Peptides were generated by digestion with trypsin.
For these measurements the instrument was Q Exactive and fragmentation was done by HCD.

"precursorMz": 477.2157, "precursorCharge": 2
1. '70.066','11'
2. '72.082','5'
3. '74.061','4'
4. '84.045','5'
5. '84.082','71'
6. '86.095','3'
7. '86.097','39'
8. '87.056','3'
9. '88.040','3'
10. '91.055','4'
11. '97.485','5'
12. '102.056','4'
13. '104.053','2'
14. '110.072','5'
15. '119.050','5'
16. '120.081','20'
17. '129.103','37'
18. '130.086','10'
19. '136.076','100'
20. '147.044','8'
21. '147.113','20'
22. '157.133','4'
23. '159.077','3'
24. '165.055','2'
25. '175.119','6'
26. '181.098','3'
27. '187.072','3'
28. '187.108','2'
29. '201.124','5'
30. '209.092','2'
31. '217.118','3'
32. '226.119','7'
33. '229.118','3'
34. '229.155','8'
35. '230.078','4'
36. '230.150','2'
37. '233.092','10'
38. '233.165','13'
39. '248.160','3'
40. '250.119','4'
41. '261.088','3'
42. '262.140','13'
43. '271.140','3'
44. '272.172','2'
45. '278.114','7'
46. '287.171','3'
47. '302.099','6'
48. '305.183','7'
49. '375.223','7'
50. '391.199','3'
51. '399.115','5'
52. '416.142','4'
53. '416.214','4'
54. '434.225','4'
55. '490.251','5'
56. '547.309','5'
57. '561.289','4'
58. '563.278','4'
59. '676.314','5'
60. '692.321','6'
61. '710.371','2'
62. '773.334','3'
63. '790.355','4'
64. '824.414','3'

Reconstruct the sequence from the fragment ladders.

The precursor ion at m/z 477.2157 carries charge 2+, so its neutral mass is 952.417 Da.

y ions read from the C-terminal end; the starting point is water plus a proton (19.018):
y1 147.113: +128.095 = K
y2 262.140: +115.027 = D
y3 375.223: +113.083 = L/I
y4 490.251: +115.028 = D
y5 561.289: +71.038 = A
y6 676.314: +115.025 = D
y7 790.355: +114.041 = N
Final y -> MH+: 163.07 = Y

The peptide YNDADLDK is the match, with a theoretical mass of 952.414 Da. The masses do not tell L from I, so that choice is not read from the ladders.

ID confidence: 99%
Fragment matches: 84.082 is Imm-K-NH3, 86.097 is Imm-L/I, 87.056 is Imm-N, 88.040 is Imm-D, 129.103 is y1-H2O+, 130.086 is y1-NH3+, 136.076 is Imm-Y, 147.113 is y1+, 159.077 is int(DA-CO), 187.072 is int(DA), 201.124 is int(DL-CO), 229.118 is int(DL), 230.078 is int(ND), 250.119 is a2+, 261.088 is b2-NH3+, 262.140 is y2+, 278.114 is b2+, 302.099 is int(DAD), 375.223 is y3+, 416.142 is int(NDAD), 490.251 is y4+, 561.289 is y5+, 676.314 is y6+, 773.334 is y7-NH3+, 790.355 is y7+